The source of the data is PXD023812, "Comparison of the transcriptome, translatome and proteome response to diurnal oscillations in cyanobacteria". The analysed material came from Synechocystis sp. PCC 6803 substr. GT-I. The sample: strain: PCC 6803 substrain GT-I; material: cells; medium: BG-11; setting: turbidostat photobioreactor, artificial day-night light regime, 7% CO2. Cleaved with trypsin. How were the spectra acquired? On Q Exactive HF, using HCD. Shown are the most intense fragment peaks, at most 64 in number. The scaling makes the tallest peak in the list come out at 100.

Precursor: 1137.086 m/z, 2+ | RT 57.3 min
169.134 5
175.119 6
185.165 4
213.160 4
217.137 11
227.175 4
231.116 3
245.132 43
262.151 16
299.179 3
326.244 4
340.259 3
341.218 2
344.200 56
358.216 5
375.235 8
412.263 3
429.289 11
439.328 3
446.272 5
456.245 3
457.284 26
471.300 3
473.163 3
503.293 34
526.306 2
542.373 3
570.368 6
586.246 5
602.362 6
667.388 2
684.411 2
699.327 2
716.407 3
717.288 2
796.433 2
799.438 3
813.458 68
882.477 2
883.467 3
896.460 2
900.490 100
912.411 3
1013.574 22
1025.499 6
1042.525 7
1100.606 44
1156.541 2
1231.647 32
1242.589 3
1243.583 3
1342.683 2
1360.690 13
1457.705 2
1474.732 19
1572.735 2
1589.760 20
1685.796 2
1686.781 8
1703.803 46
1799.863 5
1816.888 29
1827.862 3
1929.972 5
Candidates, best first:
- LMVILNDNEMSISPNVGAISR	almost certain, 99%
PTMs: none; Share of listed intensity explained: 95%; Cleavages seen: 19 of 20; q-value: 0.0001; Protein match: 1-deoxy-D-xylulose-5-phosphate synthase (dxs, P73067); Position in protein: 167-187; Organism: Synechocystis sp.; Neutral mass: 2272.157 Da; Residues the ladder does not order: L1-M2
Fragment assignments: y1 = 175.119; internal VI-CO = 185.165; internal VI = 213.160; a2 = 217.137; internal IL = 227.175; internal MV = 231.116; b2 = 245.132; y2 = 262.151; internal VIL = 326.244; internal ILN = 341.218; b3 = 344.200; y3 = 375.235; a4 = 429.289; y4 = 446.272; internal ILND = 456.245; b4 = 457.284; internal NDNE = 473.163; y5 = 503.293; a5 = 542.373; b5 = 570.368; y6 = 602.362; b6-NH3 = 667.388; b6 = 684.411; y7 = 716.407; y8-NH3 = 796.433; b7 = 799.438; y8 = 813.458; y9-H2O = 882.477; y9-NH3 = 883.467; b8-NH3 = 896.460; y9 = 900.490; y10 = 1013.574; b9-NH3 = 1025.499; b9 = 1042.525; y11 = 1100.606; b10-NH3 = 1156.541; y12 = 1231.647; b11-H2O = 1242.589; b11-H2O M+1 = 1243.583; y13-H2O = 1342.683; y13 = 1360.690; y14-NH3 = 1457.705; y14 = 1474.732; y15-NH3 = 1572.735; y15 = 1589.760; y16-H2O = 1685.796; y16-NH3 = 1686.781; y16 = 1703.803; y17-NH3 = 1799.863; y17 = 1816.888; y18 = 1929.972